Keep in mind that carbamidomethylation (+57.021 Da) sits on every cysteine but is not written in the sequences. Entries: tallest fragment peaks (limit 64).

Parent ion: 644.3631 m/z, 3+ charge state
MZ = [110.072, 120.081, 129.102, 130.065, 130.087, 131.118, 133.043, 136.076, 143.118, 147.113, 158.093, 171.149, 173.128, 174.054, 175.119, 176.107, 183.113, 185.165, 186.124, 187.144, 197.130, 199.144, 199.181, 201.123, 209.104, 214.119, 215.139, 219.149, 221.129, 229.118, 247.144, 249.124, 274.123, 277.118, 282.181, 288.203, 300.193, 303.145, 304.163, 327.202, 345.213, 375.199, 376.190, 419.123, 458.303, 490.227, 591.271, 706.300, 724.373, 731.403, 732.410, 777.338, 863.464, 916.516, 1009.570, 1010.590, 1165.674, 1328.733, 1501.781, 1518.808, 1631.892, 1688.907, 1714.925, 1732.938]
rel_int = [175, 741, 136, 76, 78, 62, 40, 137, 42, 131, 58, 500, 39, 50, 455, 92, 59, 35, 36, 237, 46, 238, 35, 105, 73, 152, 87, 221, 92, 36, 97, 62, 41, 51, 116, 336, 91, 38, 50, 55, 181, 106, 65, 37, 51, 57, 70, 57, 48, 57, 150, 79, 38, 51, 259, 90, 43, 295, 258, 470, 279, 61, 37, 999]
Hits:
  VVTLW[Trp->Kynurenin]YRPPELLLGDR | strong
Modifications: oxidation to kynurenine on W5 | Chemical formula: C90H143N23O24 | Precursor mass error: -0.1 ppm | Matched intensity: 54% | Neutral mass: 1930.067 Da
Identified fragments: 1732.938 (y14), 171.149 (a2), 1518.808 (y12), 175.119 (y1), 1328.733 (y11), 1631.892 (y13), 1009.570 (y9), 1501.781 (y12-NH3), 199.144 (b2), 187.144 (internal TL-CO), 136.076 (Y immonium), 282.181 (b3-H2O), 201.123 (internal VT), 300.193 (b3), 215.139 (internal TL), 183.113 (internal VT-H2O), 158.093 (y1-NH3), 916.516 (y15 2+), 197.130 (internal TL-H2O), 1165.674 (y10), 173.128 (internal VT-CO), 1714.925 (y14-H2O)

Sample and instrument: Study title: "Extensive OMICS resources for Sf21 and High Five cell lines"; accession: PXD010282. Species listed for the study: Spodoptera frugiperda and Trichoplusia ni. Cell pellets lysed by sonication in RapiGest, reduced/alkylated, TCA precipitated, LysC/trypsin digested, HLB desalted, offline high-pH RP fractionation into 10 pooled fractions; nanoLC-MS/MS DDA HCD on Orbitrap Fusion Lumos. The sample: strain: Sf21; material: cells; extract: tryptic peptides, high pH reversed-phase prefractionated; method: MaxQuant Andromeda peak list, HCD FTMS. Proteolysis: trypsin. These are deconvoluted peaks, so an ion of higher charge, the precursor included, can appear at its 1+ m/z.